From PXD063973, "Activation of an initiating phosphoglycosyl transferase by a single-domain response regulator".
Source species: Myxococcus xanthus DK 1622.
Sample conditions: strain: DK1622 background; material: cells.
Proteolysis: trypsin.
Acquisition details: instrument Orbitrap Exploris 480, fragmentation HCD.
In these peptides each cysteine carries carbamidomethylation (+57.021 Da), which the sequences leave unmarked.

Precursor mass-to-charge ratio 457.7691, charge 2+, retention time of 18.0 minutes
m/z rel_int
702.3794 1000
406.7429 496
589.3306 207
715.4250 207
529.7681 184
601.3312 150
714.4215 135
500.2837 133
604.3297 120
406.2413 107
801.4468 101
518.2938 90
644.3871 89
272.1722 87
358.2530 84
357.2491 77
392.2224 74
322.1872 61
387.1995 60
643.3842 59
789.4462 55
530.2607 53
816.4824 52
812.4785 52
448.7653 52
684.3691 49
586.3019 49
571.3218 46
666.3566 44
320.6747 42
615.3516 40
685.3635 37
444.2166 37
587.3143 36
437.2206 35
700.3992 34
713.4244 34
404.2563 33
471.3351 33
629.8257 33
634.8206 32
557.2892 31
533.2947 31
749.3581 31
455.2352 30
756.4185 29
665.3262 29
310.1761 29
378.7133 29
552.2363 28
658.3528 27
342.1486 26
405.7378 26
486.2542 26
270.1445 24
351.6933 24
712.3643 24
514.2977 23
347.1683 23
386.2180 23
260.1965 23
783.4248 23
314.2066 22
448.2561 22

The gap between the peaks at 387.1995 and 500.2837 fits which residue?
That is a gap of 113.0842, so it matches leucine or isoleucine (L/I) (residue mass 113.0841).

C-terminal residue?
The residue is proline (P).

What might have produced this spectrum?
{"LVTTLDRP": "near certain"}

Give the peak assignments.
ion	m/z
y2	272.1722
y3	387.1995
y4	500.2837
y5	601.3312
y6	702.3794
y6++	351.6933
y7	801.4468
b3	314.2066
y6-H2O	684.3691
y7-H2O++	392.2224
parent-H2O++	448.7653

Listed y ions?
y2, y3, y4, y5, y6 and y7.